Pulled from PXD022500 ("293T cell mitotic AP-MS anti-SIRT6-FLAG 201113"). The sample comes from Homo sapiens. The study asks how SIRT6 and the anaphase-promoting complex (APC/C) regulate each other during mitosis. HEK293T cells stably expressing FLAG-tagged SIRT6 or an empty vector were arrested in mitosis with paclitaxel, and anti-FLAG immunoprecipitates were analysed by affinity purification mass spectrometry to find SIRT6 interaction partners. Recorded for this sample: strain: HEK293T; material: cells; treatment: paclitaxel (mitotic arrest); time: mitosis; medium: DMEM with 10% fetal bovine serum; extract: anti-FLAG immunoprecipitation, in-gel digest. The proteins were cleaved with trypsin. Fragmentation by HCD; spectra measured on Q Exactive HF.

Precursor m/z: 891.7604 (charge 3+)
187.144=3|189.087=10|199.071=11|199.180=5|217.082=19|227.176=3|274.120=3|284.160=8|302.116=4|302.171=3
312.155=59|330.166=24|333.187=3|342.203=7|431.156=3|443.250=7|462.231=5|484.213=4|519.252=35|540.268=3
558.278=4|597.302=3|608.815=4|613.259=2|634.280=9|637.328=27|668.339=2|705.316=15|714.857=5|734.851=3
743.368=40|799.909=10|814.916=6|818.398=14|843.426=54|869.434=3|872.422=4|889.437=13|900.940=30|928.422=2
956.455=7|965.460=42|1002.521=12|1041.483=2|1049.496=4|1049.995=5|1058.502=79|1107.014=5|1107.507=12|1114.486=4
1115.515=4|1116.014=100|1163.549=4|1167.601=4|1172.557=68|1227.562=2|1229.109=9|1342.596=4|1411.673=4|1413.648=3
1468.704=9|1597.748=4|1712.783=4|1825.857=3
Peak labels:
* 333.19 = y3
* 519.25 = y4
* 634.28 = y5
* 705.32 = y6
* 818.40 = y7
* 889.44 = y8
* 1002.52 = y9
* 637.33 = y11^2
* 743.37 = y13^2
* 799.91 = y14^2
* 843.43 = y15^2
* 900.94 = y16^2
* 965.46 = y17^2
* 1058.50 = y18^2
* 1116.01 = y19^2
* 1172.56 = y20^2
* 217.08 = b2
* 330.17 = b3
* 443.25 = b4
* 558.28 = b5
* 1468.70 = y13-NH3
* 734.85 = y13-NH3^2
* 956.46 = y17-H2O^2
* 1049.50 = y18-H2O^2
* 1050.00 = y18-NH3^2
* 1107.01 = y19-H2O^2
* 1107.51 = y19-NH3^2
* 1163.55 = y20-H2O^2
* 199.07 = b2-H2O
* 312.16 = b3-H2O
* 540.27 = b5-H2O
* 189.09 = a2
* 302.17 = a3
* 199.18 = internal IL-CO
* 227.18 = internal IL
* 274.12 = internal DW-CO
* 302.12 = internal DW
* 342.20 = internal ILD
* 431.16 = internal DWE
* 484.21 = internal PDRD
* 597.30 = internal PDRDL
* 668.34 = internal PDRDLA
Likeliest peptide: DTILDWEDSLPDRDLALADE[+57.0215]ASR
Estimated probability: 0.40
Other candidates: DTILDWEDSLPDRDLALAD[+57.0215]EASR (confidence 0.35)
Too few site-determining ions to place the modification firmly.
Observed mass: 2672.259 Da